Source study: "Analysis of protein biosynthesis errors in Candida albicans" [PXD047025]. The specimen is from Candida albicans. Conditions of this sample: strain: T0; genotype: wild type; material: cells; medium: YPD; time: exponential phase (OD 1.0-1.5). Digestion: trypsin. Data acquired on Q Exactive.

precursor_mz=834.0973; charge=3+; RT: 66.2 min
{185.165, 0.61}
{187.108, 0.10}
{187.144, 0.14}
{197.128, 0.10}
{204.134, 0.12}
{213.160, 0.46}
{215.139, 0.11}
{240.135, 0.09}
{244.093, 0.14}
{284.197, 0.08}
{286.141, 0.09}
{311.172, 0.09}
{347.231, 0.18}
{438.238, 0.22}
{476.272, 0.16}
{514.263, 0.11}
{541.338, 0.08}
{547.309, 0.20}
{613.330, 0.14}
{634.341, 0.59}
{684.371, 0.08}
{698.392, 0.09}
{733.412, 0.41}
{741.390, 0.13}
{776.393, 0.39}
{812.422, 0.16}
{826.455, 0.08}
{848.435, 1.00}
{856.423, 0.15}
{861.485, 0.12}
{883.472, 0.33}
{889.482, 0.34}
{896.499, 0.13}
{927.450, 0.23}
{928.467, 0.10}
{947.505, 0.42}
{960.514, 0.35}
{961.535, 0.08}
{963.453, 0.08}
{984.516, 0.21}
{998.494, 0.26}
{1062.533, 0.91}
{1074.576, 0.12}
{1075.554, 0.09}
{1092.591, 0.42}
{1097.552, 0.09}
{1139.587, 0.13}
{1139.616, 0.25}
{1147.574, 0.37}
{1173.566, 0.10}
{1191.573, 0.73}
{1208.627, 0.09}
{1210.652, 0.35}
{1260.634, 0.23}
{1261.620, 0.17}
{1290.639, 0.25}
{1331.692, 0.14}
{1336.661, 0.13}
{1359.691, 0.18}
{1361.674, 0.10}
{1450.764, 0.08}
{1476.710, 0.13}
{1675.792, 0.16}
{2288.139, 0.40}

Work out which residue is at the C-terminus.
The residue is lysine (K).

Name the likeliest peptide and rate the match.
VLADGIQKAQDAVEDVDVSAESIK - firm, 99%

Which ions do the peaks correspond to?
m/z 185.165: a2
m/z 187.108: int. VS
m/z 213.160: b2
m/z 244.093: int. QD
m/z 284.197: b3
m/z 286.141: int. DGI
m/z 347.231: y3
m/z 438.238: b5-H2O
m/z 476.272: y4
m/z 547.309: y5
m/z 634.341: y6
m/z 733.412: y7
m/z 848.435: y8
m/z 947.505: y9
m/z 1062.533: y10
m/z 1139.616: b11
m/z 1173.566: y11-H2O
m/z 1191.573: y11
m/z 1210.652: b12
m/z 1290.639: y12
m/z 1361.674: y13
m/z 1476.710: y14
m/z 1675.792: y16
m/z 2288.139: y22

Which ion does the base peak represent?
m/z 848.435 = y8; the last 8 residues (DVSAESIK), charge 1+.